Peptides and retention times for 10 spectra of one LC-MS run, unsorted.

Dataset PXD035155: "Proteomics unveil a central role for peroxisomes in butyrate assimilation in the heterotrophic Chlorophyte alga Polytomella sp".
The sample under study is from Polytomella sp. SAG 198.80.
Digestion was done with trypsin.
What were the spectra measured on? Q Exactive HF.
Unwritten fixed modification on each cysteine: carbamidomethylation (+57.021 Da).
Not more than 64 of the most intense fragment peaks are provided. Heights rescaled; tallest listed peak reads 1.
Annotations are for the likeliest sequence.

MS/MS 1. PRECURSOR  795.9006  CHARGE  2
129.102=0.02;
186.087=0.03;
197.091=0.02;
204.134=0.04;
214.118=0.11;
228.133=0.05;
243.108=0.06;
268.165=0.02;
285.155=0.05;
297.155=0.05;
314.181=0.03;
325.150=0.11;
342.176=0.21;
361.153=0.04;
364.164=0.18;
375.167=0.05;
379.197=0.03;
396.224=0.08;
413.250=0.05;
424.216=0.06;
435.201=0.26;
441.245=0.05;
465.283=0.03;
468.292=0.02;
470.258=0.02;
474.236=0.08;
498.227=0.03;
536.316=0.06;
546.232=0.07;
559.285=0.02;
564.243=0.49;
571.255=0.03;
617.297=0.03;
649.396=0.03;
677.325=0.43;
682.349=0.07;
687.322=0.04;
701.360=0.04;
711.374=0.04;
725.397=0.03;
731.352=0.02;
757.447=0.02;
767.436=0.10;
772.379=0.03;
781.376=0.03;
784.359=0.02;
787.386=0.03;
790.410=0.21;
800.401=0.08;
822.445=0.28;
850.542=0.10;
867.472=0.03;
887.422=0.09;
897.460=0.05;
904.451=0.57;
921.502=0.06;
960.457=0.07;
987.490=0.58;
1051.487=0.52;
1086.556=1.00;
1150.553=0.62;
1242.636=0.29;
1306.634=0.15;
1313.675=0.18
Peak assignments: 129.102 is y1-18, 186.087 is int NA, 197.091 is b2-17, 204.134 is y2, 214.118 is b2, 228.133 is int NL, 243.108 is int NAG, 285.155 is b3, 314.181 is a4, 325.150 is b4-17, 342.176 is b4, 361.153 is int VM(ox)N, 364.164 is y3, 375.167 is int M(ox)NL, 413.250 is a5, 424.216 is b5-17, 435.201 is y4, 441.245 is b5, 470.258 is int NLIE, 474.236 is int VM(ox)NL, 546.232 is y5-18, 564.243 is y5, 677.325 is y6, 784.359 is b8-17, 787.386 is prec-17^2+, 790.410 is y7, 887.422 is y8-17, 904.451 is y8, 987.490 is y9-64, 1051.487 is y9, 1086.556 is y10-64, 1150.553 is y10, 1306.634 is y12
Proposed peptide: VNAGVVM(ox)NLIEACGK
Probability: 0.99
tR = 34.3 min

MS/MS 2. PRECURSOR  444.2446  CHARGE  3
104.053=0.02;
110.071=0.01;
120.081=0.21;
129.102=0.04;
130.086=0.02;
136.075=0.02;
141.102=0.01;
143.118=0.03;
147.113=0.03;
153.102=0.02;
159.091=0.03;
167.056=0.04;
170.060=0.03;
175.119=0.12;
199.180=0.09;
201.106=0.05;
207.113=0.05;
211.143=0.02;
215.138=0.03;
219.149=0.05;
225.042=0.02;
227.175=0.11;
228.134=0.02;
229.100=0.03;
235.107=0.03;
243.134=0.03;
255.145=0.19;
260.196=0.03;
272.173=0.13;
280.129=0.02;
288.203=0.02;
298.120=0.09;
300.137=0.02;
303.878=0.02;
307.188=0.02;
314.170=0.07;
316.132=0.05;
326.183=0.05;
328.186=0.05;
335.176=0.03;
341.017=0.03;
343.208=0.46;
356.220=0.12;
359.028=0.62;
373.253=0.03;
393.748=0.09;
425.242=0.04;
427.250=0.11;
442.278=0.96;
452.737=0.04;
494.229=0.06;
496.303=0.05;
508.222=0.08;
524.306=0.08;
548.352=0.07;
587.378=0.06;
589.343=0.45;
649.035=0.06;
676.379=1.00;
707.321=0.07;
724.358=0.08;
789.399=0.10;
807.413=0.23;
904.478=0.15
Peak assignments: 104.053 is Imm-M, 120.081 is Imm-F, 175.119 is y1, 199.180 is a2, 201.106 is int PM-28, 207.113 is int SF-28, 215.138 is int LE-28, 227.175 is b2, 229.100 is int PM, 235.107 is int SF, 243.134 is int LE, 255.145 is y2-17, 272.173 is y2, 298.120 is int PMS-18, 300.137 is int APM, 314.170 is int LEA, 316.132 is int PMS, 326.183 is y3-17, 343.208 is y3, 356.220 is b3, 427.250 is b4, 442.278 is y4, 452.737 is y8^2+, 524.306 is b5, 589.343 is y5, 676.379 is y6, 724.358 is b7-18, 789.399 is y7-18, 807.413 is y7, 904.478 is y8
Proposed peptide: ILEAPMSFVAPR
Probability: 0.99
tR = 39.2 min

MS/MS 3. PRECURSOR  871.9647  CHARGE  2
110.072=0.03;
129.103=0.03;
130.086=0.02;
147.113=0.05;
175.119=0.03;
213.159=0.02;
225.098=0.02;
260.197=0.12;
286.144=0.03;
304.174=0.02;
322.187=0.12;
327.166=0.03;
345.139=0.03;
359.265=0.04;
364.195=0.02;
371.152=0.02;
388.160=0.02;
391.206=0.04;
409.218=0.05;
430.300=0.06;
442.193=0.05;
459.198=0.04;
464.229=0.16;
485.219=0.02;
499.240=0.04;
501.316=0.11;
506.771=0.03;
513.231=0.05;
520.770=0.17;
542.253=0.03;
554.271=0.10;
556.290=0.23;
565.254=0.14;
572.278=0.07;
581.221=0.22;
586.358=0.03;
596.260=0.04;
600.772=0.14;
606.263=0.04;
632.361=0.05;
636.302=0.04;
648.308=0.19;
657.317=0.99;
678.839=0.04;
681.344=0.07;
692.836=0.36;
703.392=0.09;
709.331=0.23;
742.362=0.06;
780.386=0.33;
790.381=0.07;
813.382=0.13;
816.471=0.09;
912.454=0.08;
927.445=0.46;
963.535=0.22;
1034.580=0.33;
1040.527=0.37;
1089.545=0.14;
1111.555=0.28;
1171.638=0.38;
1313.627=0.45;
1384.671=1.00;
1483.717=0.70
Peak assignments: 110.072 is Imm-H, 129.103 is y1-18, 130.086 is y1-17, 147.113 is y1, 213.159 is int VI, 225.098 is int HS, 260.197 is y2, 304.174 is b3-18, 322.187 is b3, 345.139 is int ASDA, 359.265 is y3, 388.160 is int HSY, 391.206 is b4-18, 409.218 is b4, 430.300 is y4, 459.198 is int AHSY, 464.229 is b8^2+, 520.770 is b9^2+, 554.271 is b5-18, 556.290 is b10^2+, 572.278 is b5, 632.361 is y6, 648.308 is b12-18^2+, 657.317 is b12^2+, 681.344 is a6, 692.836 is b13^2+, 703.392 is y7, 709.331 is b6, 742.362 is b14^2+, 780.386 is b7, 816.471 is y8, 927.445 is b8, 963.535 is y9, 1034.580 is y10, 1040.527 is b9, 1111.555 is b10, 1171.638 is y11, 1313.627 is b12, 1384.671 is b13, 1483.717 is b14
Proposed peptide: LAHSYHAFLASDAVIK
Probability: 0.99
tR = 22.4 min

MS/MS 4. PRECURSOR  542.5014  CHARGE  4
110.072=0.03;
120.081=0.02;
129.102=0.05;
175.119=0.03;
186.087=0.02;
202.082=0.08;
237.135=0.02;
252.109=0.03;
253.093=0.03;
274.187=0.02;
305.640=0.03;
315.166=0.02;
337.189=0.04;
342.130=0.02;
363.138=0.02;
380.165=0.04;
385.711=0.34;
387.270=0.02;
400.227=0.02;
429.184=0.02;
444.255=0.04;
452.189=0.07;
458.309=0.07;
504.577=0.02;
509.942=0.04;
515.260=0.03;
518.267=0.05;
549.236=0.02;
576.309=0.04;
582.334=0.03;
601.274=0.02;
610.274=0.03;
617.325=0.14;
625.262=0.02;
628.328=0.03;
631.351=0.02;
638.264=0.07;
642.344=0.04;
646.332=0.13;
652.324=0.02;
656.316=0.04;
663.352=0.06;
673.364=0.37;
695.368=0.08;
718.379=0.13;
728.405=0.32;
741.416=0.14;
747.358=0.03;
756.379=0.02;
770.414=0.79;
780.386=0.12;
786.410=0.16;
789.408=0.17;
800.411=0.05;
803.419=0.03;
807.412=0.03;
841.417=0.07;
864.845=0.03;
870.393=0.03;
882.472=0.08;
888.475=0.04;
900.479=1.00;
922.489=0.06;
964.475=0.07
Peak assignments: 110.072 is Imm-H, 175.119 is y1, 274.187 is y2, 342.130 is int PED, 387.270 is y3, 452.189 is b4, 458.309 is y4, 610.274 is a5, 625.262 is b10-18^2+, 638.264 is b5, 652.324 is y11^2+, 803.419 is y7, 882.472 is y8-18, 900.479 is y8
Proposed peptide: AQHDWPEDCKPESEAIVR
Probability: 0.99
tR = 14.7 min

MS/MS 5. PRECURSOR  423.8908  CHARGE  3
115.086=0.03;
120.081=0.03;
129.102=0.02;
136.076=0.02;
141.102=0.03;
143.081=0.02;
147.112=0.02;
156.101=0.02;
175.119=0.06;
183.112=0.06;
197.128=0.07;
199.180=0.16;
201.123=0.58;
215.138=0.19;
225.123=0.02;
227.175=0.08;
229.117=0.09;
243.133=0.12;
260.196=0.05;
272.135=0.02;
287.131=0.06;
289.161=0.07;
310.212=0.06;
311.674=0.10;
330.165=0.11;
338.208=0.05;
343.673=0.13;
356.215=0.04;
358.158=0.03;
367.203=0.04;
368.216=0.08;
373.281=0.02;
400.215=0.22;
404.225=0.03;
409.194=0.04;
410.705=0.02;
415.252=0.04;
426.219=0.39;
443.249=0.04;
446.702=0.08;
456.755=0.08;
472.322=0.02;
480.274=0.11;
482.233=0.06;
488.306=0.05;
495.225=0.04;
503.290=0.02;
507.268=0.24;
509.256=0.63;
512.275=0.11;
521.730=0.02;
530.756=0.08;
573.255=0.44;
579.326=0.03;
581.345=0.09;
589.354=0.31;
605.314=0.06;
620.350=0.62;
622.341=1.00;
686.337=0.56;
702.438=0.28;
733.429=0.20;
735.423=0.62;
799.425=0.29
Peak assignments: 175.119 is y1, 201.123 is a2, 229.117 is b2, 272.135 is y2-17, 287.131 is y4^2+, 289.161 is y2, 311.674 is y5-64^2+, 330.165 is a3, 338.208 is int LEL-18, 343.673 is y5^2+, 356.215 is int LEL, 358.158 is b3, 368.216 is y6-64^2+, 400.215 is y6^2+, 409.194 is y3-17, 426.219 is y3, 456.755 is y7^2+, 509.256 is y4-64, 512.275 is y8-18^2+, 573.255 is y4, 622.341 is y5-64, 686.337 is y5, 735.423 is y6-64, 799.425 is y6
Proposed peptide: DLELLLM(ox)HNR
Probability: 0.99
tR = 30.4 min

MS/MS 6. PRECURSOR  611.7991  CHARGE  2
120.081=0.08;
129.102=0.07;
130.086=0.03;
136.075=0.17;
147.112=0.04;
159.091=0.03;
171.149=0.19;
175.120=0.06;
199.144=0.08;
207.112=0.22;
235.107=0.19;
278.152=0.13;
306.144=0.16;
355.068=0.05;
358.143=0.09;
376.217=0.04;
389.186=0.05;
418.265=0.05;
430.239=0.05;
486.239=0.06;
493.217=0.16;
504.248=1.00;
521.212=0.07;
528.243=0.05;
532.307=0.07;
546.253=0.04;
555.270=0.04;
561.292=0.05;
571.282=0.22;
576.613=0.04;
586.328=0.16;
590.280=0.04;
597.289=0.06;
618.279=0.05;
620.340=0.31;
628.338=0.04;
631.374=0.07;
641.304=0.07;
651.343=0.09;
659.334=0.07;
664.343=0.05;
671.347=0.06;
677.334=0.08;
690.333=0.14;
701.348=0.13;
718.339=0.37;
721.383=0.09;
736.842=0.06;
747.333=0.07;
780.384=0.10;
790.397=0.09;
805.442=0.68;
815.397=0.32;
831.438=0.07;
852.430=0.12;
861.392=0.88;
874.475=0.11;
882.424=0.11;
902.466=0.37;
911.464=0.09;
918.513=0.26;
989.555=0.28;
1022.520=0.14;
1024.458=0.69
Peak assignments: 129.102 is y1-18, 130.086 is y1-17, 136.075 is Imm-Y, 147.112 is y1, 159.091 is Imm-W, 171.149 is a2, 199.144 is b2, 278.152 is y2, 358.143 is int PEM, 389.186 is y3-18, 486.239 is y4-18, 504.248 is y4, 690.333 is y5, 861.392 is y8, 1024.458 is y9
Proposed peptide: VVYGGGWPEMK
Probability: 0.99
Looks chimeric with: SFALSSVNSAIK, charge 2, m/z 612.33; its peaks: 235.107 is b2, 306.144 is b3, 418.265 is y4, 532.307 is y5, 631.374 is y6, 805.442 is y8, 989.555 is y10
tR = 28.3 min

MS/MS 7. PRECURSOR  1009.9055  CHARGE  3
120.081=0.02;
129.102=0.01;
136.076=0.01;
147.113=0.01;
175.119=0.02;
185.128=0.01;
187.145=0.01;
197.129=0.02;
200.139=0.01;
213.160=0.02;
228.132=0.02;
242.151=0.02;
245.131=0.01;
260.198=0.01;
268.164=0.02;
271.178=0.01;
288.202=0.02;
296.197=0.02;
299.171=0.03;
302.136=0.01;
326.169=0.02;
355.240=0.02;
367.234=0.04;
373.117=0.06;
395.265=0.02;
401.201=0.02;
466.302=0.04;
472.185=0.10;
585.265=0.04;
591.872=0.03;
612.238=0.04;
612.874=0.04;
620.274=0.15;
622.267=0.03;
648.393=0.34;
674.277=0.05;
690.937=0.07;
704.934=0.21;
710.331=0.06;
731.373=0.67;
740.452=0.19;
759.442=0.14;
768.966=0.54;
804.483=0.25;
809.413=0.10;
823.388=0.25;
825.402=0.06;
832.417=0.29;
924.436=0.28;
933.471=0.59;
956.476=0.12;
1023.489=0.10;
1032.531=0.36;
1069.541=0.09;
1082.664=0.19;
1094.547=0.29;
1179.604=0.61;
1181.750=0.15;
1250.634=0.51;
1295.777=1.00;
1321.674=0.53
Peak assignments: 120.081 is Imm-F, 129.102 is y1-18, 147.113 is y1, 185.128 is int IA, 197.129 is int PV, 213.160 is int LV, 228.132 is int GGI, 242.151 is int GIA, 260.198 is y2, 268.164 is b3, 296.197 is int PVV, 299.171 is int GGIA, 367.234 is b4, 373.117 is int PCD, 395.265 is int PVVV, 466.302 is b5, 472.185 is int PCDV, 585.265 is int PCDVL, 648.393 is b14^2+, 704.934 is b15^2+, 731.373 is y6, 740.452 is b16^2+, 759.442 is b8, 768.966 is b17^2+, 804.483 is b18^2+, 832.417 is y7, 933.471 is y8, 1032.531 is y9, 1082.664 is b11, 1179.604 is y10, 1181.750 is b12, 1250.634 is y11, 1295.777 is b14, 1321.674 is y12
Proposed peptide: APVVVVGHPLLVGGIAGAVAAFVTTPCDVLK
Probability: 0.99
tR = 65.3 min

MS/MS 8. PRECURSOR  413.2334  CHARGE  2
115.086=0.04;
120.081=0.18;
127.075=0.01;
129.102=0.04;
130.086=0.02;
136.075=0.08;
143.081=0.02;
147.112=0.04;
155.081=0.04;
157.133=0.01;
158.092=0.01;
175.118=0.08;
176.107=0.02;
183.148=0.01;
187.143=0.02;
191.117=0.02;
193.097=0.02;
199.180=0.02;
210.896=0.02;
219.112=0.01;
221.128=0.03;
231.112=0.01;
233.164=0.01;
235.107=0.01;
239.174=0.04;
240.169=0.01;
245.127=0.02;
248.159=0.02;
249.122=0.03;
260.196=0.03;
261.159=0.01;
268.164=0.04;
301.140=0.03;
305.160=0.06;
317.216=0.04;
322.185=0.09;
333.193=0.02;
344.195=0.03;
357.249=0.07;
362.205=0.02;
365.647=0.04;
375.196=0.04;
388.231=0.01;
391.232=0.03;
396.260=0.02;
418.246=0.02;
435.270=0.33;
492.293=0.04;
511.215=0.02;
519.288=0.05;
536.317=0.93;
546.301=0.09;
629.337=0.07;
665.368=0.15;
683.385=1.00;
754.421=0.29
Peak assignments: 115.086 is a2, 120.081 is Imm-F, 143.081 is b2, 158.092 is y1-17, 175.118 is y1, 191.117 is int AF-28, 219.112 is int AF, 221.128 is int FT-28, 231.112 is int FT-18, 233.164 is int LF-28, 249.122 is int FT, 261.159 is int LF, 305.160 is y2-17, 322.185 is y2, 333.193 is y5-18^2+, 344.195 is int FTL-18, 362.205 is int FTL, 418.246 is y3-17, 435.270 is y3, 519.288 is y4-17, 536.317 is y4, 665.368 is y5-18, 683.385 is y5, 754.421 is y6
Proposed peptide: AAFTLFR
Probability: 0.99
tR = 34.4 min

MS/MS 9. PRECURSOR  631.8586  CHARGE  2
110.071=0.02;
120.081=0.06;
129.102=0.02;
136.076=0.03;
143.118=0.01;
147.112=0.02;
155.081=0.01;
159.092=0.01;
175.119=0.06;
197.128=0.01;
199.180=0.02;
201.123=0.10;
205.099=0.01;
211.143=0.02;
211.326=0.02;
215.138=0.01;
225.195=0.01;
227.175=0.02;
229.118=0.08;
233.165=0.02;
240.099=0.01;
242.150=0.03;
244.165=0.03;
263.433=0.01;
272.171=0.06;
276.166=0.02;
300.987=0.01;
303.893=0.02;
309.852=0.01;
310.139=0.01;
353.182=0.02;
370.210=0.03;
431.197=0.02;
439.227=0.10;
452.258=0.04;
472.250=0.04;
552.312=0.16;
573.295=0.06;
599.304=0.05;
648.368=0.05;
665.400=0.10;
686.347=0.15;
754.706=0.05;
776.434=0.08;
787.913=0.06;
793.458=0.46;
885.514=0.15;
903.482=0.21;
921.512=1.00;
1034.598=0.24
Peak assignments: 136.076 is Imm-Y, 175.119 is y1, 199.180 is int LI-28, 201.123 is a2, 227.175 is int LI, 229.118 is b2, 242.150 is int IQ, 276.166 is y2, 370.210 is int IQQ, 439.227 is y3, 552.312 is y4, 648.368 is y5-17, 665.400 is y5, 776.434 is y6-17, 793.458 is y6, 921.512 is y7, 1034.598 is y8
Proposed peptide: DLIQQLLYTR
Probability: 0.99
tR = 53.5 min

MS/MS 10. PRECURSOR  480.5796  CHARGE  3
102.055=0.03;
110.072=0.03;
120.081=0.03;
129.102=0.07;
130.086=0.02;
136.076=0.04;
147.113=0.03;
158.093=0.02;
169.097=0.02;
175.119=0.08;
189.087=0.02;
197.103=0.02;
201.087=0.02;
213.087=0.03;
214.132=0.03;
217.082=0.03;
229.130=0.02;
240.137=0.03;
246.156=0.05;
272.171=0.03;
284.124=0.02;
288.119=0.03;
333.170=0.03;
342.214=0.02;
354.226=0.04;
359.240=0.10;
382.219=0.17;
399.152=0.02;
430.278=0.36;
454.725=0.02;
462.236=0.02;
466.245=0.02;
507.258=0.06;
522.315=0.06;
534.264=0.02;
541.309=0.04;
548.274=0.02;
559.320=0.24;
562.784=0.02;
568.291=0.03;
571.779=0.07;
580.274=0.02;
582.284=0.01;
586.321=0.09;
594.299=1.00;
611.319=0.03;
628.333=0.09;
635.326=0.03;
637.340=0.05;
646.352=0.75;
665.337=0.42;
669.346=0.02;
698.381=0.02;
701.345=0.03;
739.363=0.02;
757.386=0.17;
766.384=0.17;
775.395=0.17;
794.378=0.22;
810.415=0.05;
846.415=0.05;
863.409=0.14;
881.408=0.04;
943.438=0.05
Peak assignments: 102.055 is Imm-E, 158.093 is y1-17, 169.097 is int PA, 175.119 is y1, 189.087 is int ES-28, 197.103 is b2-17, 201.087 is int AE, 213.087 is int PD, 214.132 is b2, 217.082 is int ES, 229.130 is y2-17, 240.137 is b5^2+, 246.156 is y2, 284.124 is int APD, 288.119 is int AES, 333.170 is b7^2+, 342.214 is y3-17, 354.226 is a4, 359.240 is y3, 382.219 is b4, 430.278 is y4, 541.309 is y5-18, 559.320 is y5, 594.299 is b6, 637.340 is a7, 646.352 is y6, 665.337 is b7, 757.386 is y7-18, 766.384 is a8, 775.395 is y7, 794.378 is b8, 881.408 is b9
Proposed peptide: GRPAPDAESEALAR
Probability: 0.99
tR = 11.4 min